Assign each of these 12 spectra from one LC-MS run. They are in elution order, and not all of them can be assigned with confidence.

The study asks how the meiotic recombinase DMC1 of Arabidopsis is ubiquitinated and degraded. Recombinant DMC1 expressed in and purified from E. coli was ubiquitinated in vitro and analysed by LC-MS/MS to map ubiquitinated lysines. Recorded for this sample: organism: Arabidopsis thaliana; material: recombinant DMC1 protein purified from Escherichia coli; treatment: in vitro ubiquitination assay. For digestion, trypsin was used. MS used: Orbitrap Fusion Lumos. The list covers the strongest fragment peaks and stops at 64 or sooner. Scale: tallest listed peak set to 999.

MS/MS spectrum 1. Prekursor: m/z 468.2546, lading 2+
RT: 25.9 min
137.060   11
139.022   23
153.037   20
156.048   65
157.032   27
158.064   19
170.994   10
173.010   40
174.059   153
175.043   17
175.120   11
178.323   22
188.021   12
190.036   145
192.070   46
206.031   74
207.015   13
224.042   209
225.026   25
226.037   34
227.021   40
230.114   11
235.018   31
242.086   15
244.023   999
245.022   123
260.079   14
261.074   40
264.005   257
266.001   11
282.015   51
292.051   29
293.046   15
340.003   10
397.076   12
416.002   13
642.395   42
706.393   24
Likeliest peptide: no peptide assigned

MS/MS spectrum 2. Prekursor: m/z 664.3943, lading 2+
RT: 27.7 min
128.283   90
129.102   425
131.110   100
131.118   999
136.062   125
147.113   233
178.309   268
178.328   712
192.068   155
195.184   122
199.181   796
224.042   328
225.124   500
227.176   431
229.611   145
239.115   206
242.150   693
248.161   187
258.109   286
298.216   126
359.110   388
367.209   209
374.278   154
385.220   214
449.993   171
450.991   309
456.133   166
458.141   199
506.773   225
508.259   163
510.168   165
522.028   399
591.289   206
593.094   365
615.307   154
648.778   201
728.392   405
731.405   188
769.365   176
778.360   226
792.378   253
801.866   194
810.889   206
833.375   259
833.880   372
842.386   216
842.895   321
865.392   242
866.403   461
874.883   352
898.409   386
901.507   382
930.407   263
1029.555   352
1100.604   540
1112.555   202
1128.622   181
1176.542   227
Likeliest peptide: LIAQGINAGDVKK as its M+1 isotope
Estimated confidence: almost certain, 99%
Also possible: none
Bond coverage: 6 of 12
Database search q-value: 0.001
Explained peaks: 147.113 y_1 | 374.278 y_3 | 731.405 y_7 | 901.507 y_9 | 1029.555 y_10 | 1100.604 y_11 | 227.176 b_2 | 298.216 b_3 | 129.102 y_1-H2O | 506.773 y_10-NH3^2+ | 199.181 a_2

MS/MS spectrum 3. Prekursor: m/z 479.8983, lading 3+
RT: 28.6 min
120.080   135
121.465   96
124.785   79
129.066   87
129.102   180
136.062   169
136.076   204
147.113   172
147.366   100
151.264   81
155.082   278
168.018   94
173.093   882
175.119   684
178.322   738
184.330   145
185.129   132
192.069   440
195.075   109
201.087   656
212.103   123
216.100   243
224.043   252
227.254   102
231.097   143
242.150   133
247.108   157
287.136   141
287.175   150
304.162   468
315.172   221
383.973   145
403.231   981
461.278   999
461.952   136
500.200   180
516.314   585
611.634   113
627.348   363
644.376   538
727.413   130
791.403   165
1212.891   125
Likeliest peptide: AEETSQM(ox)QLVER as its M+1 isotope
Estimated confidence: almost certain, 99%
Also possible: none
Bond coverage: 7 of 11
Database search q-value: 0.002
Explained peaks: 175.119 y_1 | 304.162 y_2 | 403.231 y_3 | 516.314 y_4 | 644.376 y_5 | 791.403 y_6 | 201.087 b_2 | 287.136 y_2-NH3 | 627.348 y_5-NH3 | 727.413 y_6-CH4SO | 500.200 b_5-H2O | 173.093 a_2 | 216.100 SQ internal | 231.097 ET internal | 242.150 QL internal

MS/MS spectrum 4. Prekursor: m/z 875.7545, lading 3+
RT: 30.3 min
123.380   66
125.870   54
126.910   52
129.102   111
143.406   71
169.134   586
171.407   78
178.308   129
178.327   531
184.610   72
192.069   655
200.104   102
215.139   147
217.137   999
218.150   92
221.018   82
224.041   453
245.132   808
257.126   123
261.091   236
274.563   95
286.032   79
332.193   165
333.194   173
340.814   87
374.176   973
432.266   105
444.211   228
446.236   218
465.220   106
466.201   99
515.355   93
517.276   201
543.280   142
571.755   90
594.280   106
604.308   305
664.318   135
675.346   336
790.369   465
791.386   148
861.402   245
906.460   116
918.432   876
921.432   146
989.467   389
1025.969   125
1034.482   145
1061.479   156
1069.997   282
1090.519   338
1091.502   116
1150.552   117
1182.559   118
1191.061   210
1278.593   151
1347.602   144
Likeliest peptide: LMEIAQQQHAQQ(deam)QTAGADASANNAK
Estimated confidence: about even, 45%
Also possible: LMEIAQQQHAQQQ(deam)TAGADASANNAK - less likely, 30%; LMEIAQQQHAQ(deam)QQTAGADASANNAK - less likely, 10%; none of these - less likely, 15%
These differ only in where the modification sits.
Explained peaks, taking the likeliest candidate: 218.150 y_2 | 332.193 y_3 | 446.236 y_4 | 517.276 y_5 | 604.308 y_6 | 675.346 y_7 | 790.369 y_8 | 861.402 y_9 | 918.432 y_10 | 989.467 y_11 | 1090.519 y_12 | 1347.602 y_14 | 1034.482 y_20^2+ | 1069.997 y_21^2+ | 1191.061 y_23^2+ | 245.132 b_2 | 374.176 b_3 | 1150.552 b_10 | 129.102 y_1-H2O | 1025.969 y_20-NH3^2+ | 1061.479 y_21-NH3^2+ | 1182.559 y_23-NH3^2+ | 217.137 a_2 | 200.104 AQ internal | 257.126 QQ internal | 261.091 ME internal | 465.220 QQHA internal

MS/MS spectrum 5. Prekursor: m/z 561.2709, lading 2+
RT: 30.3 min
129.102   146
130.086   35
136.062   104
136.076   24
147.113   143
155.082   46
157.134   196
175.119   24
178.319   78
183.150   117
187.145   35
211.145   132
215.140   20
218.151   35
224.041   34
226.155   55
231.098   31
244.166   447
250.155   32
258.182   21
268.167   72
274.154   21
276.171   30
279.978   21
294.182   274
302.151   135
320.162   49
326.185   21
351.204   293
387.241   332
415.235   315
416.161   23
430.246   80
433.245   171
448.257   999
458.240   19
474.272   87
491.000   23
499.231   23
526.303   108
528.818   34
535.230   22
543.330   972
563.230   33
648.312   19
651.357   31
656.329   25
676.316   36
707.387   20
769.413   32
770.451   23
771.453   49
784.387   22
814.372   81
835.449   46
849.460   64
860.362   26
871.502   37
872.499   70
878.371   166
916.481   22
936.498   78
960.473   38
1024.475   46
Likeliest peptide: PGGGM(ox)FISDPK
Estimated confidence: highly likely, 90%
Also possible: none
Bond coverage: 7 of 10
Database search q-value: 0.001
Explained peaks: 147.113 y_1 | 244.166 y_2 | 1024.475 y_10 | 155.082 b_2 | 416.161 b_5 | 563.230 b_6 | 676.316 b_7 | 878.371 b_9 | 129.102 y_1-H2O | 130.086 y_1-NH3 | 226.155 y_2-H2O | 499.231 b_6-CH4SO | 814.372 b_9-CH4SO | 860.362 b_9-H2O

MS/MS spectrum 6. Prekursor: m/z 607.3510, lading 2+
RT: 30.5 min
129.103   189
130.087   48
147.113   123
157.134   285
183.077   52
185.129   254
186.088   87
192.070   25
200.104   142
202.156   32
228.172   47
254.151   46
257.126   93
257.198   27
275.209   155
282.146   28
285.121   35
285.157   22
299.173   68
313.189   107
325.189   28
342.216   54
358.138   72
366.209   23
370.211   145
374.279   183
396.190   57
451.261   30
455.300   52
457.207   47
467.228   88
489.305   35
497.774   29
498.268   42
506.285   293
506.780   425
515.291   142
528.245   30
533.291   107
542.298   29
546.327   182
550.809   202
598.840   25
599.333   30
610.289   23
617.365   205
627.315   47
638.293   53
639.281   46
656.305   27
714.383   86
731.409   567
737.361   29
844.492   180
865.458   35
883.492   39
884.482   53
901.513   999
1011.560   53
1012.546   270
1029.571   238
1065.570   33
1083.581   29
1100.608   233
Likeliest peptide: IAQGINAGDVKK
Estimated confidence: almost certain, 99%
Also possible: none
Bond coverage: 11 of 11
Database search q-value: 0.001
Explained peaks: 147.113 y_1 | 275.209 y_2 | 374.279 y_3 | 489.305 y_4 | 546.327 y_5 | 617.365 y_6 | 731.409 y_7 | 366.209 y_7^2+ | 844.492 y_8 | 901.513 y_9 | 451.261 y_9^2+ | 1029.571 y_10 | 515.291 y_10^2+ | 1100.608 y_11 | 550.809 y_11^2+ | 185.129 b_2 | 313.189 b_3 | 370.211 b_4 | 129.103 y_1-H2O | 130.087 y_1-NH3 | 257.198 y_2-H2O | 714.383 y_7-NH3 | 884.482 y_9-NH3 | 1011.560 y_10-H2O | 1012.546 y_10-NH3 | 506.285 y_10-H2O^2+ | 506.780 y_10-NH3^2+ | 1083.581 y_11-NH3 | 542.298 y_11-NH3^2+ | 157.134 a_2 | 342.216 a_4 | 598.840 precursor-NH3^2+ | 186.088 QG internal | 200.104 AQ internal | 228.172 VK internal | 257.126 AQG internal | 285.157 GIN internal | 299.173 QGI internal | 358.138 NAGD internal

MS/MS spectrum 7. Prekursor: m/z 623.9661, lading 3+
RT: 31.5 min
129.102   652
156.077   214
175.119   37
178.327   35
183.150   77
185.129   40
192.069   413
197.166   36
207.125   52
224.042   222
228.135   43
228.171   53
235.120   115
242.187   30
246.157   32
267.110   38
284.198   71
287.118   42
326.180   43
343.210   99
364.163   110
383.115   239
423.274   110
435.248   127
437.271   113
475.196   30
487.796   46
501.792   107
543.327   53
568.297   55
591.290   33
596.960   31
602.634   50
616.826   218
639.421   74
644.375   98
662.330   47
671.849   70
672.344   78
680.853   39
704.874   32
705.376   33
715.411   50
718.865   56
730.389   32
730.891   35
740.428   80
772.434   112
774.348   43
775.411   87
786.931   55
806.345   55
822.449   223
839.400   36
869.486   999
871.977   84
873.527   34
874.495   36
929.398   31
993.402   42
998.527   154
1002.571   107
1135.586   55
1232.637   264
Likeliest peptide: KLQEAGIHTC(pam)NGLM(ox)MH
Estimated confidence: highly likely, 85%
Also possible: none of these - less likely, 15%
Bond coverage: 7 of 15
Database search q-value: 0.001
Explained peaks: 156.077 y_1 | 287.118 y_2 | 993.402 y_8 | 242.187 b_2 | 740.428 b_7 | 662.330 b_12^2+ | 718.865 b_13^2+ | 929.398 y_8-CH4SO | 806.345 y_14-NH3^2+ | 602.634 precursor-CH4SO^3+

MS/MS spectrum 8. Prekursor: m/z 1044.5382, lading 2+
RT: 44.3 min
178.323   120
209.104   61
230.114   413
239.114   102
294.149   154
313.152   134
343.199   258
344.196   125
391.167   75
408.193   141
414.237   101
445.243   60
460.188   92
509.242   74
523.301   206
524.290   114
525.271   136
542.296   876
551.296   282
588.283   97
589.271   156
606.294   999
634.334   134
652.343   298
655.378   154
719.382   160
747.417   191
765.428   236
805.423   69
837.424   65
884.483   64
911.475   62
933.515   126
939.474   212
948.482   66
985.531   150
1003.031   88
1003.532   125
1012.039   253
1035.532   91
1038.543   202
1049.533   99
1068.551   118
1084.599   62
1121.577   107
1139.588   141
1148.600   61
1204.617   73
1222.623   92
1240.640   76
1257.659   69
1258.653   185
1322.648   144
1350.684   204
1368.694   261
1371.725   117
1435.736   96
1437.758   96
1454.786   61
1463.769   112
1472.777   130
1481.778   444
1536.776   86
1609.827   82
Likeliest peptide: TQLAHTLC(pam)VTTQLPTNM(ox)K as its M+1 isotope
Estimated confidence: almost certain, 99%
Also possible: none
Bond coverage: 15 of 17
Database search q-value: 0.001
Explained peaks: 294.149 y_2 | 408.193 y_3 | 509.242 y_4 | 606.294 y_5 | 719.382 y_6 | 948.482 y_8 | 1049.533 y_9 | 525.271 y_9^2+ | 1148.600 y_10 | 1322.648 y_11 | 1435.736 y_12 | 1536.776 y_13 | 837.424 y_14^2+ | 230.114 b_2 | 343.199 b_3 | 414.237 b_4 | 551.296 b_5 | 652.343 b_6 | 765.428 b_7 | 939.474 b_8 | 1038.543 b_9 | 1139.588 b_10 | 1240.640 b_11 | 1368.694 b_12 | 1481.778 b_13 | 344.196 y_3-CH4SO | 391.167 y_3-NH3 | 445.243 y_4-CH4SO | 542.296 y_5-CH4SO | 588.283 y_5-H2O | 589.271 y_5-NH3 | 655.378 y_6-CH4SO | 884.483 y_8-CH4SO | 985.531 y_9-CH4SO | 1084.599 y_10-CH4SO | 1258.653 y_11-CH4SO | 1371.725 y_12-CH4SO | 1472.777 y_13-CH4SO | 805.423 y_14-CH4SO^2+ | 634.334 b_6-H2O | 747.417 b_7-H2O | 1121.577 b_10-H2O | 1222.623 b_11-H2O | 1350.684 b_12-H2O | 1463.769 b_13-H2O | 523.301 a_5 | 911.475 a_8 | 1012.039 precursor-CH4SO^2+ | 1035.532 precursor-NH3^2+ | 209.104 AH internal | 239.114 HT internal | 313.152 PTN internal | 460.188 PTNM(ox) internal

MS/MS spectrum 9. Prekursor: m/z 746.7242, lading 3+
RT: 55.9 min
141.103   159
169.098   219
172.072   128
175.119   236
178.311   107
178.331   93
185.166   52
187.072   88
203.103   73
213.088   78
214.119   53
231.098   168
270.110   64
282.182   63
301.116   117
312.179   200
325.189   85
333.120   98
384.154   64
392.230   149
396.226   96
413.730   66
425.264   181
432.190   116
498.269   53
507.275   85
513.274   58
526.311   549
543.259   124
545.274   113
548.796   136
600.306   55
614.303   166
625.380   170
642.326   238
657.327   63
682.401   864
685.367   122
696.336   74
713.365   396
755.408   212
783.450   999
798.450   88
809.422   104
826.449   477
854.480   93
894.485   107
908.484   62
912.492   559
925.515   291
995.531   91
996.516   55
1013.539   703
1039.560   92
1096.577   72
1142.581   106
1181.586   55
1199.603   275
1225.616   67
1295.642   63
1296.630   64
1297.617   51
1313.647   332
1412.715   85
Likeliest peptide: APLNW(diox)VLVNGETETGVTLHR
Estimated confidence: highly likely, 90%
Also possible: none
Bond coverage: 17 of 19
Explained peaks: 175.119 y_1 | 312.179 y_2 | 425.264 y_3 | 526.311 y_4 | 625.380 y_5 | 682.401 y_6 | 783.450 y_7 | 392.230 y_7^2+ | 912.492 y_8 | 1013.539 y_9 | 507.275 y_9^2+ | 1142.581 y_10 | 1199.603 y_11 | 600.306 y_11^2+ | 1313.647 y_12 | 657.327 y_12^2+ | 1412.715 y_13 | 169.098 b_2 | 282.182 b_3 | 396.226 b_4 | 713.365 b_6 | 826.449 b_7 | 925.515 b_8 | 1039.560 b_9 | 1096.577 b_10 | 1225.616 b_11 | 894.485 y_8-H2O | 995.531 y_9-H2O | 996.516 y_9-NH3 | 498.269 y_9-H2O^2+ | 1181.586 y_11-H2O | 1295.642 y_12-H2O | 1296.630 y_12-NH3 | 696.336 b_6-NH3 | 809.422 b_7-NH3 | 908.484 b_8-NH3 | 141.103 a_2 | 685.367 a_6 | 798.450 a_7 | 172.072 NG internal | 187.072 GE internal | 203.103 ET-CO internal | 213.088 ET-H2O internal | 214.119 VN internal | 231.098 ET internal | 301.116 NGE internal | 325.189 PLN internal | 333.120 NW(diox) internal | 432.190 NW(diox)V internal | 543.259 PLNW(diox) internal | 545.274 LNW(diox)V internal | 642.326 PLNW(diox)V internal | 755.408 PLNW(diox)VL internal

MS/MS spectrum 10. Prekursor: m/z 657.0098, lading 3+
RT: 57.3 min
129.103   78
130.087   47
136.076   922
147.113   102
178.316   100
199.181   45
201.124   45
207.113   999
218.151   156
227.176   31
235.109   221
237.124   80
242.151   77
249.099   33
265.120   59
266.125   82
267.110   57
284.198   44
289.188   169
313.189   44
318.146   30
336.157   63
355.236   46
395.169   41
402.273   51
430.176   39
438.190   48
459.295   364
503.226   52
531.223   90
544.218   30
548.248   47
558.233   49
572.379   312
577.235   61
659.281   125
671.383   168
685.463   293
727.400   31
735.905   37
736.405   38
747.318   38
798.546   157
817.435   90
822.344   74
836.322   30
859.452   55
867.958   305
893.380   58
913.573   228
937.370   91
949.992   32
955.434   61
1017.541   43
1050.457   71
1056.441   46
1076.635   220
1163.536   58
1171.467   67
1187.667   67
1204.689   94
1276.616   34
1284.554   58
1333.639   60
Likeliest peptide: AYTYEHQYN(deam)LLLGLAAK
Estimated confidence: almost certain, 99%
Also possible: none
Bond coverage: 15 of 16
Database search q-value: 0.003
Explained peaks: 147.113 y_1 | 218.151 y_2 | 289.188 y_3 | 402.273 y_4 | 459.295 y_5 | 572.379 y_6 | 685.463 y_7 | 798.546 y_8 | 913.573 y_9 | 1076.635 y_10 | 1204.689 y_11 | 671.383 y_12^2+ | 735.905 y_13^2+ | 817.435 y_14^2+ | 867.958 y_15^2+ | 235.109 b_2 | 336.157 b_3 | 893.380 b_7 | 1056.441 b_8 | 1171.467 b_9 | 1284.554 b_10 | 129.103 y_1-H2O | 130.087 y_1-NH3 | 201.124 y_2-NH3 | 1187.667 y_11-NH3 | 859.452 y_15-NH3^2+ | 318.146 b_3-H2O | 747.318 b_6-H2O | 438.190 b_7-H2O^2+ | 577.235 b_9-H2O^2+ | 207.113 a_2 | 199.181 LL-CO internal | 227.176 LL internal | 237.124 YT-CO internal | 242.151 GLA internal | 249.099 EH-H2O internal | 265.120 YT internal | 266.125 HQ internal | 267.110 EH internal | 284.198 LLG internal | 313.189 GLAA internal | 355.236 LGLA internal | 395.169 EHQ internal | 430.176 YEH internal | 531.223 TYEH internal | 544.218 HQYN(deam) internal | 558.233 YEHQ internal | 136.076 Y immonium | 736.405 y_13^2+ M+1

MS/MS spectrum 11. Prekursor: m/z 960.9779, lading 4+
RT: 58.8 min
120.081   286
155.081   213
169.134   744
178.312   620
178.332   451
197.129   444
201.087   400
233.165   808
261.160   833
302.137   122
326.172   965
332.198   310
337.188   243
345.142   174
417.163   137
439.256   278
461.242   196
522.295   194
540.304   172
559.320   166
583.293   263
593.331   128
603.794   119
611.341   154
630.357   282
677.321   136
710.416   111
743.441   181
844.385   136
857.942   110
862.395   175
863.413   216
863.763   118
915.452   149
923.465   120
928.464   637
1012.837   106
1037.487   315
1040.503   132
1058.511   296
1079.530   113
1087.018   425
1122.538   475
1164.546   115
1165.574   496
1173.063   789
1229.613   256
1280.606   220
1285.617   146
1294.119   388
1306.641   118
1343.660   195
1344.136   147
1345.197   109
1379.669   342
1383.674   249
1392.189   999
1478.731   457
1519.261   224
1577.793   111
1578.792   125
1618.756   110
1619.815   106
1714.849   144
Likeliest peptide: FLAETDQGPVPVEITAVEDDHVVVDGN(-nh3)HMLAGQNLK
Estimated confidence: more likely than not, 70%
Also possible: none of these - less likely, 30%
Explained peaks: 559.320 y_5 | 630.357 y_6 | 743.441 y_7 | 1165.574 y_11 | 583.293 y_11^2+ | 1280.606 y_12 | 1379.669 y_13 | 1478.731 y_14 | 1577.793 y_15 | 1714.849 y_16 | 857.942 y_16^2+ | 915.452 y_17^2+ | 1037.487 y_19^2+ | 1087.018 y_20^2+ | 1122.538 y_21^2+ | 1173.063 y_22^2+ | 1229.613 y_23^2+ | 1294.119 y_24^2+ | 1343.660 y_25^2+ | 1392.189 y_26^2+ | 928.464 y_26^3+ | 1012.837 y_29^3+ | 261.160 b_2 | 332.198 b_3 | 461.242 b_4 | 677.321 b_6 | 862.395 b_8 | 1058.511 b_10 | 1383.674 b_13 | 1164.546 y_22-NH3^2+ | 1285.617 y_24-NH3^2+ | 844.385 b_8-H2O | 1040.503 b_10-H2O | 233.165 a_2 | 155.081 GP internal | 169.134 PV-CO internal | 197.129 PV internal | 201.087 AE internal | 302.137 AET internal | 326.172 PVE internal | 345.142 TDQ internal | 417.163 AETD internal | 439.256 PVEI internal | 522.295 PVPVE internal | 540.304 PVEIT internal | 611.341 PVEITA internal | 120.081 F immonium | 1578.792 y_15 M+1

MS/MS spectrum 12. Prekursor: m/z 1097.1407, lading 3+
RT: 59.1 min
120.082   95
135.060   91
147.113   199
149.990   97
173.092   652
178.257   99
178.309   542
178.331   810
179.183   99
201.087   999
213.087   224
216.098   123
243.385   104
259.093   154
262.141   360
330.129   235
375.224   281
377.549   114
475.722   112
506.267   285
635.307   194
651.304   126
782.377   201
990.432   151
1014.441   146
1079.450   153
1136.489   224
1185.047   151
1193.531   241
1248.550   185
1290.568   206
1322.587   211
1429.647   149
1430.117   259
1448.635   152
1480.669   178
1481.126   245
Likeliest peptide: AEETSQM(ox)QLVEREEN(deam)DEDEDLFEMIDK
Estimated confidence: about even, 50%
Also possible: AEETSQM(ox)Q(deam)LVEREENDEDEDLFEMIDK - less likely, 10%; AEETSQ(deam)M(ox)QLVEREENDEDEDLFEMIDK - less likely, 10%; AEETSQM(ox)QLVEREENDEDEDLFEMIDK as its M+1 isotope - less likely, 10%; none of these - less likely, 20%
Explained peaks, taking the likeliest candidate: 147.113 y_1 | 262.141 y_2 | 375.224 y_3 | 506.267 y_4 | 635.307 y_5 | 782.377 y_6 | 1014.441 y_16^2+ | 1322.587 y_21^2+ | 1430.117 y_23^2+ | 201.087 b_2 | 330.129 b_3 | 1290.568 y_21-CH4SO^2+ | 173.092 a_2 | 216.098 SQ internal | 259.093 EE internal | 120.082 F immonium